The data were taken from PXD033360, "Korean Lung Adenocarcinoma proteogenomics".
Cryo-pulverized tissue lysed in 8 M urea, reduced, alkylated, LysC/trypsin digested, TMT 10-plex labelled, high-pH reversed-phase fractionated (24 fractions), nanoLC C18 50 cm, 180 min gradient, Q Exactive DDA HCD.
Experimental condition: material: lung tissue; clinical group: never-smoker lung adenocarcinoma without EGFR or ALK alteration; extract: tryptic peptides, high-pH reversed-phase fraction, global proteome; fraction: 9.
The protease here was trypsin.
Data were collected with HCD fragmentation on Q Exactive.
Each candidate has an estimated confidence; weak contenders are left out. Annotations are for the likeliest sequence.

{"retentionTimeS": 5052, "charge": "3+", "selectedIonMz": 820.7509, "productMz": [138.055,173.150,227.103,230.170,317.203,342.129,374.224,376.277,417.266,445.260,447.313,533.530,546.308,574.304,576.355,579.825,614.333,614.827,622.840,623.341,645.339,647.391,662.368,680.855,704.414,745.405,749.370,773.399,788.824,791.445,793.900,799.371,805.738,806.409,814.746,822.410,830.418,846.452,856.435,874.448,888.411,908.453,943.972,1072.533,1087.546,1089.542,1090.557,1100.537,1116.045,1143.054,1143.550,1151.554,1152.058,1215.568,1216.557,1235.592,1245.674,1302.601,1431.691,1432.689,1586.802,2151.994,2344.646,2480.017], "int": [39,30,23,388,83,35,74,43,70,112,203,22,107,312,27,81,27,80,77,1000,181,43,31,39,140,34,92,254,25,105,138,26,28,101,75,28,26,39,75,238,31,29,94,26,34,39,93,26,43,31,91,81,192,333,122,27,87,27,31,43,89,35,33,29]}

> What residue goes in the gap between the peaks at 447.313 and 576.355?
A residue mass of 129.043, that of glutamate (E), matches the observed gap of 129.042.

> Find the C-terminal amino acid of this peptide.
Lysine, K.

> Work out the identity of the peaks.
376.277: y1, 447.313: y2, 576.355: y3, 647.391: y4, 704.414: y5, 791.445: y6, 579.825: y9^2, 1245.674: y10, 623.341: y10^2, 680.855: y11^2, 1586.802: y13, 793.900: y13^2, 908.453: y15^2, 943.972: y16^2, 1072.533: y19^2, 317.203: b1, 374.224: b2, 445.260: b3, 574.304: b4, 645.339: b5, 773.399: b6, 874.448: b7, 1100.537: b9, 1215.568: b10, 1302.601: b11, 614.333: y10-H2O^2, 614.827: y10-NH3^2, 856.435: b7-H2O, 417.266: a3, 546.308: a4, 745.405: a6, 846.452: a7, 814.746: precursor-H2O^3, 227.103: int PE, 342.129: int PED, 230.170: tag ion

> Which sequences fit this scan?
#1 [TMT6plex]-SGAEAQTPEDSPNRSGAEAK[TMT6plex] - 99%

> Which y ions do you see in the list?
y1, y2, y3, y4, y5, y6, y9, y10, y11, y13, y15, y16 and y19.

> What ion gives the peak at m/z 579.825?
The annotation at m/z 579.825 is y9^2, which stands for the last 9 residues (PNRSGAEAK), charge 2+.

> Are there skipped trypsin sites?
The missed-cleavage count is 1, with no cut after R14.